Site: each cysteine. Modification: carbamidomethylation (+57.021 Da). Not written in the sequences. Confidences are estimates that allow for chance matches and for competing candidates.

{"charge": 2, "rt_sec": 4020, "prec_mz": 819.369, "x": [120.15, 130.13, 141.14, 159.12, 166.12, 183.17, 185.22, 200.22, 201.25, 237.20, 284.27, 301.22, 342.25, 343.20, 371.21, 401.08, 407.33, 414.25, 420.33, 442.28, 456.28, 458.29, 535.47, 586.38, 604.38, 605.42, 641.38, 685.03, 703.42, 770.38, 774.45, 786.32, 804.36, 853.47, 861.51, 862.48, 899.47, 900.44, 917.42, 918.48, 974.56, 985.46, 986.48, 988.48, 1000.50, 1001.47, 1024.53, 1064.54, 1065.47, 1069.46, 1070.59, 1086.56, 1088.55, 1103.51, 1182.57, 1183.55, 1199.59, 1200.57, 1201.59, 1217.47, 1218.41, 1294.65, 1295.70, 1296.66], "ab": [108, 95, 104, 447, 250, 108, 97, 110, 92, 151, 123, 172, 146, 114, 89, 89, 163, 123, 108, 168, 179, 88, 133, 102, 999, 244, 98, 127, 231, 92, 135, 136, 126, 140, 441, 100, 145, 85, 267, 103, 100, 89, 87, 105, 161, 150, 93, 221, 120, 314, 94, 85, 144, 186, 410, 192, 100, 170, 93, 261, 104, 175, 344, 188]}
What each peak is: 120.15 is immonium F; 166.12 is y1; 237.20 is y2; 703.42 is y7-H2O or b7; 786.32 is b8-H2O; 804.36 is b8; 899.47 is b9-H2O; 917.42 is b9; 988.48 is b10; 1064.54 is y10; 1065.47 is y10 iso1; 1103.51 is b11; 1199.59 is b12-H2O; 1200.57 is b12-NH3; 1201.59 is b12-NH3 iso1; 1217.47 is b12; 1218.41 is b12 iso1
Suggested sequence: SGANDEETLADNIAAF, almost certain
Modifications: none
Calculated mass: 1636.7217 Da
Bond coverage: 8 of 15
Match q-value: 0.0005
Organism: Homo sapiens
Neutral mass: 1636.723 Da
Termini: one end was not made by the enzyme
Order taken from the database: S1-E6, E7-T8, I13-A14

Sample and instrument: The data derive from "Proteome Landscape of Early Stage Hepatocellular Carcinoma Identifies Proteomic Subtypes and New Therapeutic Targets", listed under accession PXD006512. The sample material stems from Homo sapiens. Tissue lysed in T-PER, FASP tryptic digestion, high-pH reversed-phase tip fractionation into 6 fractions; nanoLC (C18, 78 min gradient) on Orbitrap Fusion, label-free DDA with HCD and ion-trap MS2. The peptides result from digestion with trypsin. The fragmentation method was HCD, and the measurements were made on Orbitrap Fusion. Fragment tolerance: 0.5 m/z.